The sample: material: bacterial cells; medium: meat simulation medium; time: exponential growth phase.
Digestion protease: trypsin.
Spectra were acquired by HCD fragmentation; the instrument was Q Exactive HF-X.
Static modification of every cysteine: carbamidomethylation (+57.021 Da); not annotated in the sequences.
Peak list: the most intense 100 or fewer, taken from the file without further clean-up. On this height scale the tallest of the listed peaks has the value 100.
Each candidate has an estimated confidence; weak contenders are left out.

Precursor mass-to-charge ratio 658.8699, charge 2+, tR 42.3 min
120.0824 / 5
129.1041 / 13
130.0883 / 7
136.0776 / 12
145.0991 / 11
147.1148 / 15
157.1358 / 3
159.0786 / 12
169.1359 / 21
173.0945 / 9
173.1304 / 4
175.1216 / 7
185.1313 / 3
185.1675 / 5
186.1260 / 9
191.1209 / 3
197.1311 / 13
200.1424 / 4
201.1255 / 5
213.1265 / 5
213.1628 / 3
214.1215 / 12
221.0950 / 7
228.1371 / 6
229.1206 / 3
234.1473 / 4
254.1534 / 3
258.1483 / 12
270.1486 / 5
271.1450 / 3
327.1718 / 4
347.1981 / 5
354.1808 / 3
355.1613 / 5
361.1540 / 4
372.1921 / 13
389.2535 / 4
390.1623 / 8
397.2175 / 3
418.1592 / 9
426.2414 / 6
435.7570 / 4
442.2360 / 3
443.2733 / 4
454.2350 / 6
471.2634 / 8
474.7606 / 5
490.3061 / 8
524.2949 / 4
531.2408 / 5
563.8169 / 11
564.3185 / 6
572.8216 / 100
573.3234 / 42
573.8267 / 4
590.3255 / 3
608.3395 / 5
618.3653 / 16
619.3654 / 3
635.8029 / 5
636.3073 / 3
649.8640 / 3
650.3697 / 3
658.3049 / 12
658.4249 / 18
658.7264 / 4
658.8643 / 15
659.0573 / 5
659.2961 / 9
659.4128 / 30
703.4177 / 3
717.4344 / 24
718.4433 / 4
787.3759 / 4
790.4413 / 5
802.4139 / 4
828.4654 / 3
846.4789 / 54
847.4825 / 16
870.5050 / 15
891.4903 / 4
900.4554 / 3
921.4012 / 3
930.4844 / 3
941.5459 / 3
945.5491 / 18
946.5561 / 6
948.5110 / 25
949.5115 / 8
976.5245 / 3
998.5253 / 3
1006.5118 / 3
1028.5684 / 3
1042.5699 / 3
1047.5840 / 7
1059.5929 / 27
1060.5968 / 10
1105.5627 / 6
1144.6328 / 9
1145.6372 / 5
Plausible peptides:
* TGVNVEVQTTLR: 99%
Elemental formula: C55H97N17O20
Calculated monoisotopic mass: 1315.7096 Da
Precursor mass error: +11.9 ppm
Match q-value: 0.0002
Protein: 4-hydroxy-tetrahydrodipicolinate synthase (dapA, A0AAW9JYF3)
Organism: Carnobacterium maltaromaticum
Neutral mass: 1315.725 Da
Peak labels:
ion	m/z
y1	175.1216
y3	389.2535
y4	490.3061
y5	618.3653
y6	717.4344
y7	846.4789
y8	945.5491
y9	1059.5929
b2	159.0786
b3	258.1483
b4	372.1921
b5	471.2634
y7-H2O	828.4654
y9-NH3	1042.5699
b4-H2O	354.1808
b5-NH3	454.2350
prec-H2O(2+)	649.8640
internal GVN	271.1450
internal VNVE	442.2360
y5 13C	619.3654
prec-H2O(2+) 13C	650.3697
y6 13C	718.4433
y7 13C	847.4825
y8 13C	946.5561
y9 13C	1060.5968